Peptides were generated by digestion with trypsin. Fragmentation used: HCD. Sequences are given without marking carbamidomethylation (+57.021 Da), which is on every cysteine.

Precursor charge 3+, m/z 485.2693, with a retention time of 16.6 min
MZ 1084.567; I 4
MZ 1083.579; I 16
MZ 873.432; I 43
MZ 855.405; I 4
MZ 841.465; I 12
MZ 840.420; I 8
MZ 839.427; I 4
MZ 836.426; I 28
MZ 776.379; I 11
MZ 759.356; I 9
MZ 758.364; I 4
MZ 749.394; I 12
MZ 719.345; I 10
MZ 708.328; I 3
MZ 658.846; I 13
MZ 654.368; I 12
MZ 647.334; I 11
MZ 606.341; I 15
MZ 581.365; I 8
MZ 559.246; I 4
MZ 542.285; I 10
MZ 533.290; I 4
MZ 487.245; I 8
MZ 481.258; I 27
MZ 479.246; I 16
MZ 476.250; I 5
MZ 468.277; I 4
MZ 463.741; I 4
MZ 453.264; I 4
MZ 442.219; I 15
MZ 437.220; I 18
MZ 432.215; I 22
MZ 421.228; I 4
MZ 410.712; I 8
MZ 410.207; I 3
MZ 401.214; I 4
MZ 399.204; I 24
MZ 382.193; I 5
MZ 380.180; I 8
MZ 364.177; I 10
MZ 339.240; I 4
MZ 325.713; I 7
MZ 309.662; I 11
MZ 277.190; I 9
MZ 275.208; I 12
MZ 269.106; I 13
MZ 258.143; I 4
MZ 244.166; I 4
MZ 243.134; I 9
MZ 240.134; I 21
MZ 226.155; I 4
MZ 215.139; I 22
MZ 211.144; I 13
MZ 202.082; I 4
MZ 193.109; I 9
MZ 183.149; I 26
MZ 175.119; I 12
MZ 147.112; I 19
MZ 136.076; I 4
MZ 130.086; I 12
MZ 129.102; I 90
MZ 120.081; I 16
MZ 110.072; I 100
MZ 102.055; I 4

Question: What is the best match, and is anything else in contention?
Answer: LEKPLPENEEKK 99%

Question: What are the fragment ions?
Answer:
imm(E): 102.055
y1-H2O: 129.102
y1-NH3: 130.086
y1: 147.112
a2: 215.139
b2: 243.134
y4-H2O²⁺: 258.143
y2: 275.208
int(KPL): 339.240
y6-NH3²⁺: 380.180
y7²⁺: 437.220
b4: 468.277
y4: 533.290
y9²⁺: 542.285
b5: 581.365
y10²⁺: 606.341
y5: 647.334
y6-H2O: 758.364
y6-NH3: 759.356
y6: 776.379
y7: 873.432
y9: 1083.579

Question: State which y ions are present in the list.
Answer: y1, y2, y4, y5, y6, y7, y9 and y10.

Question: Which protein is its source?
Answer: Remodeling and spacing factor 1 (RSF1, Q96T23), residues 295 to 306.

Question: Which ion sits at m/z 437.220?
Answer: Identity of m/z 437.220: y7²⁺ - the last 7 residues (PENEEKK), charge 2+.